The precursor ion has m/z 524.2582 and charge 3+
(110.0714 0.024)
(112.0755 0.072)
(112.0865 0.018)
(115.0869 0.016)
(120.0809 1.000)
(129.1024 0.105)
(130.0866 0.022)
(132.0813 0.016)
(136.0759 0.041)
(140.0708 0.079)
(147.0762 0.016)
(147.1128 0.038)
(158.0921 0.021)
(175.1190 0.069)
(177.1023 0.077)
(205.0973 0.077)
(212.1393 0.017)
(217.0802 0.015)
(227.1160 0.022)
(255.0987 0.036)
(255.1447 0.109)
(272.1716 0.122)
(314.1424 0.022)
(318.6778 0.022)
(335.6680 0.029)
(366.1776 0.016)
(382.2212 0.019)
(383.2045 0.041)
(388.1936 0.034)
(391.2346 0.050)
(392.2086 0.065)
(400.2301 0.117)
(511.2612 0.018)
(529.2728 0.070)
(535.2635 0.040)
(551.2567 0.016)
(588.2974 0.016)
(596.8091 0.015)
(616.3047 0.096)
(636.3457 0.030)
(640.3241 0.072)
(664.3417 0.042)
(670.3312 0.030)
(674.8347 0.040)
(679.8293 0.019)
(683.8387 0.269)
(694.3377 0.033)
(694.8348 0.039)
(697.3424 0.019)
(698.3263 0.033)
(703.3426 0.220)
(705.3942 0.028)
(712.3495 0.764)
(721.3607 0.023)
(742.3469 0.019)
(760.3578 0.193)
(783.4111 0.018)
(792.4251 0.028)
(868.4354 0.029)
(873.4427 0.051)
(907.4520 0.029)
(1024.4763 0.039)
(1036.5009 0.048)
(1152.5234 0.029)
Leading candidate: FGSSRYLGSSEQPR
Conf.: 99%
Next best: -
Molecular formula: C67H103N21O23
Monoisotopic mass: 1569.7536 Da
Mass error: -0.5 ppm
Share of listed intensity explained: 79%
Order not shown by the fragments: none
Fragment assignments:
imm(R-NH3): 112.0865
imm(F): 120.0809
imm(Y): 136.0759
y1-NH3: 158.0921
y1: 175.1190
a2: 177.1023
b2: 205.0973
internal-SE: 217.0802
y2-NH3: 255.1447
y2: 272.1716
y3-H2O: 382.2212
y3-NH3: 383.2045
internal-GSSR: 388.1936
y3: 400.2301
y4-H2O: 511.2612
y4: 529.2728
b5: 535.2635
y10-NH3++: 588.2974
y10++: 596.8091
y5: 616.3047
y11++: 640.3241
a6: 670.3312
y12-H2O++: 674.8347
y12++: 683.8387
b6: 698.3263
y6: 703.3426
y13++: 712.3495
y7-H2O: 742.3469
y7: 760.3578
b8: 868.4354
y8: 873.4427
b10-H2O: 1024.4763
y9: 1036.5009

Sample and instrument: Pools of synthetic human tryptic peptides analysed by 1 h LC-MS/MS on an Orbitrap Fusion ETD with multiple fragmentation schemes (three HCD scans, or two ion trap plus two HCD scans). Sample conditions: run type: standard. Peptides were fragmented with HCD. No biological sample was used; the peptides were synthesised.